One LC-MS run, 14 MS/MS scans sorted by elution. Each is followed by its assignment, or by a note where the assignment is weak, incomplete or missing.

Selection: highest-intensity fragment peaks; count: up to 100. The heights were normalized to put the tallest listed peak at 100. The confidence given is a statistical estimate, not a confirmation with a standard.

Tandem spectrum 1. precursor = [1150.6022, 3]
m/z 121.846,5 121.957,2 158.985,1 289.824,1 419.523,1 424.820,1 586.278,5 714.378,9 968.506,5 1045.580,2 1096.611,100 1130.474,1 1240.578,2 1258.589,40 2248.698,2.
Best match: none found

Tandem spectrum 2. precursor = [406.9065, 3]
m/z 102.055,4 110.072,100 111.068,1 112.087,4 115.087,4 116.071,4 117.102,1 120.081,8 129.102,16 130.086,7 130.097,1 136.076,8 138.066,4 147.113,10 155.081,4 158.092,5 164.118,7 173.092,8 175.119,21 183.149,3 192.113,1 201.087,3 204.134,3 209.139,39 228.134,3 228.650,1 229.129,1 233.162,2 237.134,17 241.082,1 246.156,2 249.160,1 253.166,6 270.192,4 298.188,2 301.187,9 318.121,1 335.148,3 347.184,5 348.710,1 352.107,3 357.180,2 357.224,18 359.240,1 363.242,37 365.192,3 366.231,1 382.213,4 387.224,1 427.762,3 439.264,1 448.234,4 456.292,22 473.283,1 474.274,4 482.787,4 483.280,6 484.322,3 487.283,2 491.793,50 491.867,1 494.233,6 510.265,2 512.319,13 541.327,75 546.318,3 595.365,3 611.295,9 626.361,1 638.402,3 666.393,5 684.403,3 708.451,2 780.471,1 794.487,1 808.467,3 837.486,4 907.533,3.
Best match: HVQELRPIAR
Confidence: secure
Precursor mass error: -1.3 ppm
Backbone bonds with an ion: 8 of 9
Species: Homo sapiens
Order taken from the database: L5-R6
What each peak is:
ion	m/z
Imm-E	102.055
Imm-H	110.072
Imm-R-NH3	112.087
y1-NH3	158.092
y1	175.119
a2	209.139
int. VQ	228.134
y4²⁺	228.650
y2-NH3	229.129
b2	237.134
y2	246.156
int. LR	270.192
y5-NH3²⁺	298.188
b3-H2O	347.184
y3	359.240
y6²⁺	363.242
b3	365.192
b6²⁺	382.213
y7²⁺	427.762
y4-NH3	439.264
y4	456.292
y8-H2O²⁺	482.787
y8-NH3²⁺	483.280
b8²⁺	487.283
y8²⁺	491.793
b4	494.233
y9²⁺	541.327
y5-NH3	595.365
y6-NH3	708.451
y7-NH3	837.486

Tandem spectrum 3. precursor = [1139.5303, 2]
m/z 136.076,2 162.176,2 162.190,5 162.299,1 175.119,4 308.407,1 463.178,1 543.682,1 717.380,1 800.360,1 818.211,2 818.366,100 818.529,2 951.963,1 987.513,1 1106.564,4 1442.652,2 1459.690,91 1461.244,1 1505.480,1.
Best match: unassigned

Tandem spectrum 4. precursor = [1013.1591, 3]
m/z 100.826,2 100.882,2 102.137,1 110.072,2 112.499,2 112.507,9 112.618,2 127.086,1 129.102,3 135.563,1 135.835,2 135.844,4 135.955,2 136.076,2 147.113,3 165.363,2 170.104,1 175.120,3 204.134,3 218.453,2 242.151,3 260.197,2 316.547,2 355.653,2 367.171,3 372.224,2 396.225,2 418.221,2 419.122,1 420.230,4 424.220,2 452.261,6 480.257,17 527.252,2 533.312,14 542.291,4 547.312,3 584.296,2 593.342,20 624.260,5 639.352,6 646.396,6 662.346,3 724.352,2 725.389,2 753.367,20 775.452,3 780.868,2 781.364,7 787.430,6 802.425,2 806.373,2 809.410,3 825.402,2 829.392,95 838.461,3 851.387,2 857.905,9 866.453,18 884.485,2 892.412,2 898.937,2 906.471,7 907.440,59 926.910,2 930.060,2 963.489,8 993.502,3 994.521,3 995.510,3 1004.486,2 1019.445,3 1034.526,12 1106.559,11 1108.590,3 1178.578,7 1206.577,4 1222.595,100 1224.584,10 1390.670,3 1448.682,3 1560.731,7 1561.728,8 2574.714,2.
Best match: unassigned

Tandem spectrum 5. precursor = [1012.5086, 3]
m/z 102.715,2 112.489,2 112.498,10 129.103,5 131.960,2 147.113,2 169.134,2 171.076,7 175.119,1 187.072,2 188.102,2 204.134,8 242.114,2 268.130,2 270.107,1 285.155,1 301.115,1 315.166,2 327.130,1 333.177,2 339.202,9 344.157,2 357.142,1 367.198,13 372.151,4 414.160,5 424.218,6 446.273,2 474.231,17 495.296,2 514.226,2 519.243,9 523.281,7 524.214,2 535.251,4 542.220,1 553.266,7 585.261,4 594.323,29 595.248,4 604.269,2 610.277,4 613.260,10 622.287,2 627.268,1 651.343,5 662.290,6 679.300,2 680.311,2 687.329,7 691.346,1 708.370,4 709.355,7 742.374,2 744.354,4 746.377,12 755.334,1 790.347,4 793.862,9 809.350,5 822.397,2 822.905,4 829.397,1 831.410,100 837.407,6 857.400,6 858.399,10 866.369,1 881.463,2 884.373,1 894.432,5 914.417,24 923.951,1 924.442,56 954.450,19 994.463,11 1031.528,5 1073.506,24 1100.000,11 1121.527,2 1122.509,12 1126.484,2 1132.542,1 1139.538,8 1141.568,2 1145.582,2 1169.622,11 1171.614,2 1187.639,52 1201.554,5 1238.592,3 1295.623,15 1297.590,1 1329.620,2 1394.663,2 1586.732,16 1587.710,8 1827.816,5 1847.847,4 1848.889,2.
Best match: not identified

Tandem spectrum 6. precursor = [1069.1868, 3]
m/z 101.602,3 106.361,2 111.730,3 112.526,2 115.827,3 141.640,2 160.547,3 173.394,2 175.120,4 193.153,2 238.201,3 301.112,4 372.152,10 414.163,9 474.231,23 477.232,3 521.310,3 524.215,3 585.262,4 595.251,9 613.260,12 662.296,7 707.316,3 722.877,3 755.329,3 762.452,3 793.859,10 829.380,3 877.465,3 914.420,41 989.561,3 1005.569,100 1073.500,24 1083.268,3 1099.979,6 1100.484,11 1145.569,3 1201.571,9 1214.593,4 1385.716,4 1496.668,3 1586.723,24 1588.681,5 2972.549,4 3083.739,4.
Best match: WQ[Deamidated]AQDLATPLAFAHNPSRVWEFYHYR at M+1
Confidence: outside chance
Lower-ranked matches: WQAQ[Deamidated]DLATPLAFAHNPSRVWEFYHYR at M+1, outside chance; WQAQDLATPLAFAHNPSRVWEFYHYR at M+2, outside chance
The extra dalton could be deamidation or an isotope peak.
What each peak is, assuming the first:
ion	m/z
y1	175.120
y6	914.420
y7	1100.484
y18²⁺	1145.569
b21-H2O²⁺	1201.571

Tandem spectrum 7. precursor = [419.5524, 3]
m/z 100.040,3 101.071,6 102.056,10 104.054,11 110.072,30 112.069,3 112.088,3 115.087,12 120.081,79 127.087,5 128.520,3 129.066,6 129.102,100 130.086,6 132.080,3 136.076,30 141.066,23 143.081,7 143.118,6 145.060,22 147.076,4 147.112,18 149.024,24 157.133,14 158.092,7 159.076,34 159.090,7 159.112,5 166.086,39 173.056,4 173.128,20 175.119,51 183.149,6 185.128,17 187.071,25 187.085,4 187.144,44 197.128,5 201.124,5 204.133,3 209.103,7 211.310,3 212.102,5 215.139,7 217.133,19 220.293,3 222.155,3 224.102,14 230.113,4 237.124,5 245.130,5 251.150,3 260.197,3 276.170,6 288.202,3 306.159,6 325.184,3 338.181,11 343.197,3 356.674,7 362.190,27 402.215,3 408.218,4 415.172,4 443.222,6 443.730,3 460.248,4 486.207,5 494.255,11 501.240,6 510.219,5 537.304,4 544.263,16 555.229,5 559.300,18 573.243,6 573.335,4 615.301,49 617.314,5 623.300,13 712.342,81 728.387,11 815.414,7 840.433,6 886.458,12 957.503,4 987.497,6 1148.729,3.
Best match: GEIAASIATHMR
Confidence: secure
Precursor mass error: +0.8 ppm
Backbone bonds with an ion: 10 of 11
Species: Homo sapiens
Order taken from the database: G1-E2
What each peak is:
ion	m/z
Imm-E	102.056
Imm-M	104.054
Imm-H	110.072
Imm-R-NH3	112.088
y1-NH3	158.092
a2	159.076
y1	175.119
b2	187.071
int. AAS-H2O	212.102
int. AAS	230.113
y2	306.159
int. IAAS	343.197
y7²⁺	408.218
y3	443.222
y8²⁺	443.730
y4	544.263
y5	615.301
y6	728.387
y7	815.414
y8	886.458
y9	957.503

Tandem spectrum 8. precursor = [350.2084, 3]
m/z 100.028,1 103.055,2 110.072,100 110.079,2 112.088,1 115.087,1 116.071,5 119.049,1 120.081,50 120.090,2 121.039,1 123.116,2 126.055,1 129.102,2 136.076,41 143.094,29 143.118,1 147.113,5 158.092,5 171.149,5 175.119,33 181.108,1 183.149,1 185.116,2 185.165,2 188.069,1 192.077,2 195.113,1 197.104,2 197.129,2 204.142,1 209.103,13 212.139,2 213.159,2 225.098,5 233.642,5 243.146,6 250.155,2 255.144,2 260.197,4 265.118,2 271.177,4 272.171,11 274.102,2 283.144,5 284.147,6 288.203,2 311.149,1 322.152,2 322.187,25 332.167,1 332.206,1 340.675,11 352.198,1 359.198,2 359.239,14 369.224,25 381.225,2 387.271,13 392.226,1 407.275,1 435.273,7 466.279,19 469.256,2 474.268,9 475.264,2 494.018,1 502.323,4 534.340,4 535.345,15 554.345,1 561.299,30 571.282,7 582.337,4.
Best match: AHLLFPPPR at M+1
Confidence: secure
Backbone bonds with an ion: 7 of 8
Species: Homo sapiens
Order taken from the database: A1-H2
What each peak is:
ion	m/z
Imm-H	110.072
Imm-R-NH3	112.088
Imm-F	120.081
y1-NH3	158.092
y1	175.119
a2	181.108
y3²⁺	185.116
int. PP	195.113
b2	209.103
y4²⁺	233.642
y2-NH3	255.144
y2	272.171
b3	322.187
y3-NH3	352.198
y3	369.224
a4	407.275
b4	435.273
y4	466.279
a5	554.345
b5	582.337

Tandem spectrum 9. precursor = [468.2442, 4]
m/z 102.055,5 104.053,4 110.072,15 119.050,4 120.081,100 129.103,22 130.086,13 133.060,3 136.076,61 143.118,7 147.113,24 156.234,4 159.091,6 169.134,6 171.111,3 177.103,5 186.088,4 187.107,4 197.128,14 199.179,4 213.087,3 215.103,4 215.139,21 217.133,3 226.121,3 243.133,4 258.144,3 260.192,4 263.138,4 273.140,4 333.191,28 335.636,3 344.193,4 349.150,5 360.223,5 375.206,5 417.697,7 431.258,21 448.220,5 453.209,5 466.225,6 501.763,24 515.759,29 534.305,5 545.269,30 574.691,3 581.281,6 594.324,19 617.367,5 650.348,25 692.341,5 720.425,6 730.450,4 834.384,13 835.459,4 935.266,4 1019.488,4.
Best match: DSLHFPHPVMIYANVK at M+2
Confidence: secure
Backbone bonds with an ion: 9 of 15
Species: Homo sapiens
Order taken from the database: D1-H4, F5-H7, N14-V15
What each peak is:
ion	m/z
Imm-M	104.053
Imm-H	110.072
Imm-F	120.081
y1-H2O	129.103
y1-NH3	130.086
Imm-Y	136.076
y1	147.113
int. PV-CO	169.134
int. AN	186.088
int. PV	197.128
int. YAN	349.150
y3	360.223
b7²⁺	417.697
y4	431.258
int. YANV	448.220
b4	453.209
b8²⁺	466.225
b9²⁺	515.759
b10²⁺	581.281
y5	594.324
b7	834.384

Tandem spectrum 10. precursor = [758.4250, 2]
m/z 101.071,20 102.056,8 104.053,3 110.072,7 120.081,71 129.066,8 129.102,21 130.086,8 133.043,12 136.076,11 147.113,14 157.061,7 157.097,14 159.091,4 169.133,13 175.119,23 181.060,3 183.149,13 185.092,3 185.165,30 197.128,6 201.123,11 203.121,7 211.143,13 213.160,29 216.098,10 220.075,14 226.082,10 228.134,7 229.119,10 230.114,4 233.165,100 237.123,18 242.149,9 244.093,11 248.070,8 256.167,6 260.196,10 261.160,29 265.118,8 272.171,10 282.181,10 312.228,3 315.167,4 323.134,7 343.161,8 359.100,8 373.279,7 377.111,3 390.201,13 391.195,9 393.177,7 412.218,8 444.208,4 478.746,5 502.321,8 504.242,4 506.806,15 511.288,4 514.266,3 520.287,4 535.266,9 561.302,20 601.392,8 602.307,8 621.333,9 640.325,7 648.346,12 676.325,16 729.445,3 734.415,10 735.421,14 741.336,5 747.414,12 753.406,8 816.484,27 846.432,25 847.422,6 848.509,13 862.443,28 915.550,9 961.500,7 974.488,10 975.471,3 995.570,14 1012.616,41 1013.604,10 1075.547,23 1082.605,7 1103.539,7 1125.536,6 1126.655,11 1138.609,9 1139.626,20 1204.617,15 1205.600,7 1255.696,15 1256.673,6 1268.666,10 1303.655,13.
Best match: FIENPVSQVEILK
Confidence: secure
Precursor mass error: +0.7 ppm
Backbone bonds with an ion: 11 of 12
Species: Homo sapiens
Peptide ends: one end was not made by the enzyme
Order taken from the database: F1-I2
What each peak is:
ion	m/z
Imm-Q	101.071
Imm-E	102.056
Imm-F	120.081
y1-H2O	129.102
y1-NH3	130.086
y1	147.113
a2	233.165
y2	260.196
b2	261.160
int. VSQ	315.167
y3	373.279
b3	390.201
int. PVSQ	412.218
int. SQVE	444.208
y4	502.321
b4	504.242
y9²⁺	506.806
int. PVSQV	511.288
y5	601.392
y6	729.445
y7	816.484
y8	915.550
y9-NH3	995.570
y9	1012.616
b10-H2O	1125.536
y10	1126.655
y11	1255.696
b11	1256.673

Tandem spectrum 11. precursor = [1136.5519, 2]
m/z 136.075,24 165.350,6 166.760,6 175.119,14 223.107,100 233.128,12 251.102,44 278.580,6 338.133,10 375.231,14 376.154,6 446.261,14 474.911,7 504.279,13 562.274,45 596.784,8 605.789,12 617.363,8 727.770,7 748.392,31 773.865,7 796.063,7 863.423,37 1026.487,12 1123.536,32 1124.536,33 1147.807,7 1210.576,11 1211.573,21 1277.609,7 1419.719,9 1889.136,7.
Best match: VFDRYKSYSPYDMLESIR at M+3
Confidence: secure
Backbone bonds with an ion: 9 of 17
Order taken from the database: V1-Y8, S16-I17
What each peak is:
ion	m/z
Imm-Y	136.075
y1	175.119
int. SY-CO	223.107
int. SY	251.102
int. SYS	338.133
y3	375.231
y4	504.279
y9²⁺	562.274
y10-H2O²⁺	596.784
y10²⁺	605.789
y5	617.363
y6	748.392
y7	863.423
y8	1026.487
y9	1123.536
y9 iso1	1124.536
y10	1210.576
y10 iso1	1211.573

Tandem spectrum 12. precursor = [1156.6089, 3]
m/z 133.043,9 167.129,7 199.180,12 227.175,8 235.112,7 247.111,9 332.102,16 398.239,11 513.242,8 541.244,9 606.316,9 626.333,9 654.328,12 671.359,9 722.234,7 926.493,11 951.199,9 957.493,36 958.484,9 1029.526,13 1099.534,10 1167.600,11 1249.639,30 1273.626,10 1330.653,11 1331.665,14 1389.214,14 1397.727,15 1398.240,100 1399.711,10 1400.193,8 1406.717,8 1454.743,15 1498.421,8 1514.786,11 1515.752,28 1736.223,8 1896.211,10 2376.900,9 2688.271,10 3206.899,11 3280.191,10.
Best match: LLGNC[Carbamidomethyl]LPTVLSSGSTIHSIALGSSAAPNLEELSR at M+3
Confidence: probable
Backbone bonds with an ion: 9 of 33
Species: Homo sapiens
Order taken from the database: G3-N4, C5-L6, P7-S14, T15-I16, H17-I19, A20-L21, S23-A26, P27-R34
What each peak is:
ion	m/z
Imm-C(cam)	133.043
a2	199.180
b2	227.175
int. GNC[Carbamidomethyl]	332.102
b4	398.239
b5-NH3	541.244
b6-NH3	654.328
b6	671.359
y18²⁺	926.493
y8	957.493
y12	1273.626
y13	1330.653
y13 iso1	1331.665
y28-NH3²⁺	1389.214
y28²⁺	1397.727
y28²⁺ iso1	1398.240
b14	1399.711
y15	1514.786

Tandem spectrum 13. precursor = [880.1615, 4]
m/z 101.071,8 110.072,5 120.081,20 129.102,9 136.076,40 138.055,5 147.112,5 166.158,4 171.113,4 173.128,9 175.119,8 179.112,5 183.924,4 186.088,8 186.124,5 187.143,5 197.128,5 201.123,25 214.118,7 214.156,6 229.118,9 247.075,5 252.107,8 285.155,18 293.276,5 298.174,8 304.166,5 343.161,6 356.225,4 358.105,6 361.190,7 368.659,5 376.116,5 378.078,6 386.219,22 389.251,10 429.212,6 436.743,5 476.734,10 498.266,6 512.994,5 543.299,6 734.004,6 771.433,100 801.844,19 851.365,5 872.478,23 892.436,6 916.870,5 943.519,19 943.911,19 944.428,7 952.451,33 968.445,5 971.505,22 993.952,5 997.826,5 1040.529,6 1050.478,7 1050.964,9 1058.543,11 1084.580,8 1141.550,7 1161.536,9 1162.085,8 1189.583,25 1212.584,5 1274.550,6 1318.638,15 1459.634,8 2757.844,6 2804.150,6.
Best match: NHEEEMKEFSNQVVGQVN[Deamidated]VEMDATPGIDLTR
Confidence: favoured
Lower-ranked matches: NHEEEMKEFSNQVVGQVNVEMDATPGIDLTR at M+1, outside chance
Species: Homo sapiens
What each peak is, assuming the first:
ion	m/z
Imm-Q	101.071
Imm-H	110.072
Imm-F	120.081
int. GI	171.113
y1	175.119
int. GQ	186.088
y3-H2O²⁺	186.124
int. VE-CO	201.123
int. VE	229.118
int. MD	247.075
b2	252.107
int. VGQ	285.155
int. QVN[Deamidated]	343.161
int. EMD-H2O	358.105
int. EMD	376.116
y7²⁺	386.219
y3	389.251
y8²⁺	436.743
b19³⁺	734.004
y7	771.433
b13²⁺	801.844
b14²⁺	851.365
y8	872.478
y9	943.519
b16²⁺	943.911
y10-H2O	1040.529
b18²⁺	1050.964
y10	1058.543
y11	1189.583
y12	1318.638

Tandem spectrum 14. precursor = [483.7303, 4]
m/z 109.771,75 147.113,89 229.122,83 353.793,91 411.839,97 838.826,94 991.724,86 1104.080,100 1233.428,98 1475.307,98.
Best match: VEDLC[Carbamidomethyl]C[Carbamidomethyl]TLYDMLASIK at M+1
Confidence: uncertain
What each peak is:
ion	m/z
y1	147.113
b2	229.122

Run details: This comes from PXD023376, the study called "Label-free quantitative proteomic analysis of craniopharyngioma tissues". Organism(s): Homo sapiens. Label-free proteomic comparison of the two craniopharyngioma subtypes, adamantinomatous (ACP) and papillary (PCP), using frozen tumor tissue. Six ACP and six PCP tumors were each analysed by single-run LC-MS/MS to find subtype-associated protein changes. Sample details: material: tumor tissue; clinical group: papillary craniopharyngioma. Protein digestion was performed with trypsin. Fragmentation: HCD; instrument: Q Exactive Plus.